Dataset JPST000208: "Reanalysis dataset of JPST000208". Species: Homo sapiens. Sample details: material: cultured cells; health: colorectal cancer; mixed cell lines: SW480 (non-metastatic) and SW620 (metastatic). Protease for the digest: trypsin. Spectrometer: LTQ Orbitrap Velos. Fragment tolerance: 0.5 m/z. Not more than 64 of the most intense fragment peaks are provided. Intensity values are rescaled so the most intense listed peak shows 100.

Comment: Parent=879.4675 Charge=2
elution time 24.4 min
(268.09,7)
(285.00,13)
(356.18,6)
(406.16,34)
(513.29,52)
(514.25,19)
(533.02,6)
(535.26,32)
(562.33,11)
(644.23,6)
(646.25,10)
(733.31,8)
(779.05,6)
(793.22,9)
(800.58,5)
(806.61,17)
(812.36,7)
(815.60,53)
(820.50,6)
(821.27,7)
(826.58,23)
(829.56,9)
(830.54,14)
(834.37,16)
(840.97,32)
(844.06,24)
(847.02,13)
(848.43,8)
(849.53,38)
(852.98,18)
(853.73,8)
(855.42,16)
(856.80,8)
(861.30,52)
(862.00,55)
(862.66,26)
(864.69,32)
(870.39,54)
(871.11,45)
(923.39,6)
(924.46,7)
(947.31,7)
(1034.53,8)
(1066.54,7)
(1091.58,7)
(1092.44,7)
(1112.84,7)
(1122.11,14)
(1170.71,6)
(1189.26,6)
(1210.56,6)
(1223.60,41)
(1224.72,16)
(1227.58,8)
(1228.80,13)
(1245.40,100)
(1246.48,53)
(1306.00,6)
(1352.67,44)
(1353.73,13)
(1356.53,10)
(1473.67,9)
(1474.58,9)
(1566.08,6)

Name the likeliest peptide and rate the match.
KRVEGPGSLGLEESGSR (prob. 0.99)

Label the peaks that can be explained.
[(268.09, "b2-NH3"), (285.00, "b2"), (356.18, "a3"), (406.16, "y4"), (513.29, "b4"), (514.25, "b4 isotope"), (535.26, "y5"), (646.25, "y6-H2O"), (806.61, "y16-H2O²⁺"), (815.60, "y16²⁺"), (834.37, "y8"), (870.39, "prec-H2O²⁺"), (924.46, "b9"), (947.31, "y9"), (1034.53, "y10"), (1066.54, "a11"), (1091.58, "y11"), (1223.60, "b12"), (1224.72, "b12 isotope"), (1227.58, "y13-H2O"), (1245.40, "y13"), (1246.48, "y13 isotope"), (1352.67, "b13"), (1353.73, "b13 isotope"), (1356.53, "y14-H2O"), (1473.67, "y15"), (1474.58, "y15 isotope")]

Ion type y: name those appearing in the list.
y4, y5, y8, y9, y10, y11, y13, y15 and y16.

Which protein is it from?
Nuclear inhibitor of protein phosphatase 1 (PPP1R8, Q12972), residues 236 to 252.

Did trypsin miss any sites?
Yes; the enzyme missed 2, after K1 and R2.